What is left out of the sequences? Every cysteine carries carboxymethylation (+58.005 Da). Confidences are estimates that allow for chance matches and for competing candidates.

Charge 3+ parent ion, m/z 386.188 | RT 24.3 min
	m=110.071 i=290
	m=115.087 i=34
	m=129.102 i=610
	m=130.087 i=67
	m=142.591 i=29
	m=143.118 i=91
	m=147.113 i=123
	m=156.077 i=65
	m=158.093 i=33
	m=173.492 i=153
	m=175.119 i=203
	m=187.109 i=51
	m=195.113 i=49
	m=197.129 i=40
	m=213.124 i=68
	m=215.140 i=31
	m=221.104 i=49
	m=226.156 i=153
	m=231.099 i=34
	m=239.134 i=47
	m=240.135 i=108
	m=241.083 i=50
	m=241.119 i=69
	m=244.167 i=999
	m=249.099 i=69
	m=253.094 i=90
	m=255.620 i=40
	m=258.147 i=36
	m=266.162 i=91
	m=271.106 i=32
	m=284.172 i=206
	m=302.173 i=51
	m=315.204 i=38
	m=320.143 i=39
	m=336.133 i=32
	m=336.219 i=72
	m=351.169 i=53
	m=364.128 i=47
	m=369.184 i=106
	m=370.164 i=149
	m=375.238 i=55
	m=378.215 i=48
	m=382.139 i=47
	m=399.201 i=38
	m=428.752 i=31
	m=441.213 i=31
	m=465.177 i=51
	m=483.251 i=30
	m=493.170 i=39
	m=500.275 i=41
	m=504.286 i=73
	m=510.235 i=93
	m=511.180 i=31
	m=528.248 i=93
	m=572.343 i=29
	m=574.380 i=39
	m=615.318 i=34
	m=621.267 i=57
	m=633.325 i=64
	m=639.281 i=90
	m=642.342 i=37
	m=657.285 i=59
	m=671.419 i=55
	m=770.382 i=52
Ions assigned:
147.113	y1
284.172	y2
142.591	y2^2
399.201	y3
528.248	y4
657.285	y5
770.382	y6
258.147	b2
500.275	b4
129.102	y1-18
130.087	y1-17
266.162	y2-18
510.235	y4-18
255.620	y4-18^2
639.281	y5-18
320.143	y5-18^2
441.213	y7-18^2
240.135	b2-18
241.119	b2-17
369.184	b3-18
370.164	b3-17
483.251	b4-17
364.128	internal EDH-18
382.139	internal EDH
511.180	internal EEDH
110.071	imm H
Suggested sequence: KEELEEDHK
Reliability: 99%
PTMs: none
Calculated monoisotopic mass: 1155.5408 Da
Bond coverage: 7 of 8
Source protein: HMG box transcription factor BBX (BBX, Q8WY36)
Residues: 394-402
Taxon: Homo sapiens
Precursor neutral mass: 1155.542 Da
Residues whose order the peaks leave open: K1-E2

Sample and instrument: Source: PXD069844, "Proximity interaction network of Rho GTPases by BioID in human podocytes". The material is from Homo sapiens. Sample conditions: material: immortalized podocytes, streptavidin pulldown; treatment: BioID bait Rac1; genotype: wild type. Proteins were digested with trypsin. Instrument used: Orbitrap Fusion.